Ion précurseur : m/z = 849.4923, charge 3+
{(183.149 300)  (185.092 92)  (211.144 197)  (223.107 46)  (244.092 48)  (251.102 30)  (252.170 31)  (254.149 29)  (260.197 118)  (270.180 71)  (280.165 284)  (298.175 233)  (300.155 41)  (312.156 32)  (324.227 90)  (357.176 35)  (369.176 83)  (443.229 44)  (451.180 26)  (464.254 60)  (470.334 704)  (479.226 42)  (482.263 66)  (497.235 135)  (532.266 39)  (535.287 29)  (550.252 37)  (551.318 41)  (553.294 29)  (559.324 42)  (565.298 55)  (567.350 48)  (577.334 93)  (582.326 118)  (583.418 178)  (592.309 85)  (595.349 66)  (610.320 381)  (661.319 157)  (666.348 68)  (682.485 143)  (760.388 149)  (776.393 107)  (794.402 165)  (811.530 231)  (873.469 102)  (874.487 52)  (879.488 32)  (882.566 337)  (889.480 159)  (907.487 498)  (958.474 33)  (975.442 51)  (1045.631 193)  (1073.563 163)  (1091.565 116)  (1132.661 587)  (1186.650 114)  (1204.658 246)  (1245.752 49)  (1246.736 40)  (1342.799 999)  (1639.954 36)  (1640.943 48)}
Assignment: GPVDGAIPSIPSIPISYAEVLPILK (confidence 0.90)
Theoretical neutral mass: 2545.4407 Da
Precursor error: +5.6 ppm
Intensity explained: 87%
Bonds covered: 17 of 24
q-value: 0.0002
Order not shown by the fragments: G1-V3, G5-A6, P8-S9, P11-S12, P22-I23, L24-K25
What each peak is: int. IP-CO 183.149, int. PS 185.092, int. IP 211.144, int. SY-CO 223.107, int. DGA 244.092, int. SY 251.102, b3 254.149, y2 260.197, int. IPS-H2O 280.165, int. IPS 298.175, int. AEV 300.155, int. PVD 312.156, int. IPI 324.227, int. DGAI 357.176, b4 369.176, int. SYAE 451.180, y4 470.334, b6-H2O 479.226, int. PSIPS 482.263, b6 497.235, int. PVDGAI 553.294, a7 582.326, y5 583.418, b7-H2O 592.309, int. PSIPSI 595.349, b7 610.320, int. PISYAE 661.319, y6 682.485, b9-H2O 776.393, b9 794.402, y7 811.530, a10 879.488, y8 882.566, b10-H2O 889.480, b10 907.487, y9 1045.631, b12-H2O 1073.563, b12 1091.565, y10 1132.661, b13-H2O 1186.650, b13 1204.658, y11 1245.752, y12 1342.799, y15 1639.954

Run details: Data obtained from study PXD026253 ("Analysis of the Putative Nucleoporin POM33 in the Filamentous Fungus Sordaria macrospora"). Species sampled: Sordaria macrospora. Recorded for this sample: material: mycelium; medium: biomalt maize medium (BMM), liquid; time: 3 days growth; extract: anti-TagRFP-T pulldown, in-gel tryptic digest. Enzymatic digestion was performed using trypsin. The spectra were recorded on Q Exactive HF. Peaks come from MaxQuant's processed lists, in which most multiply charged fragments are given as 1+.